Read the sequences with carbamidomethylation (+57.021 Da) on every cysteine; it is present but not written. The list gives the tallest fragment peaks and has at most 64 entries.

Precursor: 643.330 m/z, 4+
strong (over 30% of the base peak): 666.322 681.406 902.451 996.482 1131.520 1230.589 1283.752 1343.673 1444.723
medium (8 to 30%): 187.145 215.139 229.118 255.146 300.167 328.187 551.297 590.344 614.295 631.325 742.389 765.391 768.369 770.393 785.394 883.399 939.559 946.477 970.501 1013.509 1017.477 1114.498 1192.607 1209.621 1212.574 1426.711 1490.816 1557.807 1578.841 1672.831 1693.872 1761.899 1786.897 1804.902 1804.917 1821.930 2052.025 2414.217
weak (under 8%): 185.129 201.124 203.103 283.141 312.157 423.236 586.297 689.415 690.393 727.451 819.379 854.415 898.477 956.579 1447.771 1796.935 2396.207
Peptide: IAEHYK(+43.01)LDLTIVNDHVDQTFR
Match confidence: 0.90
Modified residues: carbamylation on K6
Calculated mass: 2569.2925 Da
Observed mass: 2569.291 Da
Ions assigned: 1230.59: y10+; 1131.52: y9+; 1343.67: y11+; 1444.72: y12+; 996.48: b8-NH3+; 902.45: y7+; 666.32: y5+; 1013.51: b8+; 765.39: y6+; 1017.48: y8+; 768.37: b6-NH3+; 300.17: b7+++; 187.15: internal LT-CO; 551.30: y4+; 970.50: y16-NH3++; 1557.81: y13+; 785.39: b6+; 1672.83: y14+; 215.14: internal LT; 1426.71: y12-H2O+; 229.12: internal LD; 1114.50: y9-NH3+; 1212.57: y10-H2O+; 1209.62: b10-H2O+; 614.30: b5+; 201.12: internal LD-CO; 423.24: y3+; 586.30: a5+; 2396.21: b20+; 898.48: b7+; 185.13: b2+

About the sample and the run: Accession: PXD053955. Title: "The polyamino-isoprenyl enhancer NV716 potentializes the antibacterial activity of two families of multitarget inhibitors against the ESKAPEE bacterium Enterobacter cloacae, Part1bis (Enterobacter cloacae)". Derived from Enterobacter cloacae. The study tests whether the membrane-permeabilizing enhancer NV716 lets oxadiazolone (OX) and cyclipostin/cyclophostin (CyC) inhibitors act on Enterobacter cloacae. It identifies their protein targets by click-chemistry activity-based protein profiling. Cultures were treated with alkyne probes iBPyneOX or CyC32yne plus NV716, or DMSO plus NV716 as the control. Biotin-clicked proteins were enriched on streptavidin and compared by label-free quantification. Recorded for this sample: strain: ATCC 23355; material: cell lysate; extract: streptavidin enrichment of click-labelled proteins. Protease for the digest: trypsin. Tandem mass spectra were obtained on Q Exactive Plus. Fragment m/z values are singly charged equivalents where a charge could be assigned, and as recorded otherwise.